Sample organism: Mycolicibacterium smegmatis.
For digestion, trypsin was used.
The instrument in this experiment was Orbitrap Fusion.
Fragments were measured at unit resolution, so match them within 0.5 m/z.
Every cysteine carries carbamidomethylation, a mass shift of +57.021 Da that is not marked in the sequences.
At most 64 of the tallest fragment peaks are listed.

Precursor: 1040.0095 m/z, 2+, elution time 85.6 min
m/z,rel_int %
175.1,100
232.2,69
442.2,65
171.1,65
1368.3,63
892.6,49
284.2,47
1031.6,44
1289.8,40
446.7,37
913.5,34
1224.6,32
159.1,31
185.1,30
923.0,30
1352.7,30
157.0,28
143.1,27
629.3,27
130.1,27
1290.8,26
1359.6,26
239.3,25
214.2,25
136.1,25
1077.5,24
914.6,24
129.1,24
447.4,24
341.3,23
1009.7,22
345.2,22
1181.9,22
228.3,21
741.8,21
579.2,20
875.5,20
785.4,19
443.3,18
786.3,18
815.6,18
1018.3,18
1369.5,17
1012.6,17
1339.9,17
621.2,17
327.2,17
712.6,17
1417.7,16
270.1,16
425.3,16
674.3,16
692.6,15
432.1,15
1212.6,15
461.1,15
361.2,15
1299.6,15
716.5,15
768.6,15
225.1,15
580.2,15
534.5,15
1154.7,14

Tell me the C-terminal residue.
R (arginine).

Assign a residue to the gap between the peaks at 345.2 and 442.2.
The difference is 97.0, which corresponds to proline (P), residue mass 97.1.

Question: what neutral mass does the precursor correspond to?
2078.004 Da, calculated as (m/z − 1.00728) × 2.

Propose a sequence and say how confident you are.
- AYGGTFLQFSDYMRPAVR - firm, 99%

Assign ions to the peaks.
175.1 = y1 | 442.2 = y4 | 892.6 = y7 | 923.0 = y16^2+ | 1352.7 = y11-NH3 | 157.0 = y1-H2O | 136.1 = Y immonium | 1077.5 = y9-NH3 | 345.2 = y3 | 741.8 = y12^2+ | 579.2 = b6-H2O | 875.5 = y7-NH3 | 443.3 = y4 M+1 | 815.6 = y13^2+ | 621.2 = y10^2+ | 327.2 = y3-H2O | 425.3 = y4-NH3 | 432.1 = b5-H2O